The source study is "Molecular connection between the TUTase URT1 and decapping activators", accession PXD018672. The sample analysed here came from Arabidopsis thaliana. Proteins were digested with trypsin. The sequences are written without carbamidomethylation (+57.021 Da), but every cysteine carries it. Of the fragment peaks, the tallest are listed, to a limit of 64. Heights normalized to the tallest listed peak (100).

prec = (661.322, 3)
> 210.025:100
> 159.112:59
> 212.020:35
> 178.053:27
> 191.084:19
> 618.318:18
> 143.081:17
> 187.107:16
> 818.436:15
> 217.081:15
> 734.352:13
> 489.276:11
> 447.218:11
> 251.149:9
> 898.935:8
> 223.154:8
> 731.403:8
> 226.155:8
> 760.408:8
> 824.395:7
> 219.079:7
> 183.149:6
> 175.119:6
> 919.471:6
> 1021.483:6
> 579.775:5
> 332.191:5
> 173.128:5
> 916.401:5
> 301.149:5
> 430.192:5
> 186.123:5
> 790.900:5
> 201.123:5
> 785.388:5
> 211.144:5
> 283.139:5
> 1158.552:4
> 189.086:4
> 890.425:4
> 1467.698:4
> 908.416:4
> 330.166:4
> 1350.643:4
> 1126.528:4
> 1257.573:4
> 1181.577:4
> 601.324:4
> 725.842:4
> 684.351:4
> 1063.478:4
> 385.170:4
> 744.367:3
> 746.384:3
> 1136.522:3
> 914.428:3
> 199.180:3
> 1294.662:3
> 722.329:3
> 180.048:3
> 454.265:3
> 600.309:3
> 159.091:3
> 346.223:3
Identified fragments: 191.084 a2 | 618.318 y5 | 818.436 y7 | 489.276 y4 | 731.403 y6 | 760.408 y13++ | 219.079 b2 | 175.119 y1 | 916.401 b8 | 301.149 y5-NH3++ | 330.166 internal SLE | 1181.577 y10 | 1063.478 b9 | 1294.662 y11 | 454.265 internal DPKI | 600.309 y5-H2O
Interpretation: SMEDPKIDFTSLENTVR
Confidence: 0.99
Next best: none in contention
PTMs: none
Theoretical neutral mass: 1980.9463 Da
Bonds covered: 11 of 16
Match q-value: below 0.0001
Stretches of unproven order: S1-M2, E3-D4, P5-K6, N14-V16